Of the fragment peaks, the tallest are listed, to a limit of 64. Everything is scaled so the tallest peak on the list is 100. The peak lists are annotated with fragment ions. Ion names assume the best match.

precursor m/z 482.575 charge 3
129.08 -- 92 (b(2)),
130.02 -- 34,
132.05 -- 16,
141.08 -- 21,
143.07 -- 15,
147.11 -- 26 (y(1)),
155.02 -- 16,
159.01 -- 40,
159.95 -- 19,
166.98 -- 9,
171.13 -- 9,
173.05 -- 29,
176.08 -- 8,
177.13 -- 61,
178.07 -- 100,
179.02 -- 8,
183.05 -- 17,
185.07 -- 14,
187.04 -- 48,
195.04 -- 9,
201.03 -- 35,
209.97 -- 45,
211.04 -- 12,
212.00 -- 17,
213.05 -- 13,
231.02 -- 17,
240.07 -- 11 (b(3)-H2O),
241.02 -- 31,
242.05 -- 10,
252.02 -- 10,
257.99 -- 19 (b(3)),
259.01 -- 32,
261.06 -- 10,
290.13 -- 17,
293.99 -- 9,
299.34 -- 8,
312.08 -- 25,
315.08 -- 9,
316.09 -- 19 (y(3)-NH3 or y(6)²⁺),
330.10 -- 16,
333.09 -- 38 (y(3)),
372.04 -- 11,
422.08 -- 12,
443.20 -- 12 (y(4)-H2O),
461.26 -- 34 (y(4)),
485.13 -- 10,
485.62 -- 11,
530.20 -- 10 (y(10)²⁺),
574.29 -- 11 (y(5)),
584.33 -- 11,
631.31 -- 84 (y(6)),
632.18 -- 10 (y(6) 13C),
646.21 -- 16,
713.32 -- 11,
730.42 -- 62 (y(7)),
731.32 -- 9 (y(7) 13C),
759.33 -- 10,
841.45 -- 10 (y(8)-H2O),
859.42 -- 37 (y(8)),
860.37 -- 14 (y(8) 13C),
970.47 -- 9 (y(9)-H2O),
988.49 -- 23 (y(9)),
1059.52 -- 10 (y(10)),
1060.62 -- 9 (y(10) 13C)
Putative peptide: AGEEAEEVGLKGEK (secure, 99%)
Elemental formula: C60H100N16O25 | Explained intensity: 38% | Backbone bonds with an ion: 11 of 13 | Specificity: one end was not made by the enzyme | Residues whose order the peaks leave open: A1-G2, G12-E13

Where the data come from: Enzymatic digestion was performed using trypsin. For these spectra the fragmentation method was HCD. Expect fragment mass errors of up to 0.5 m/z.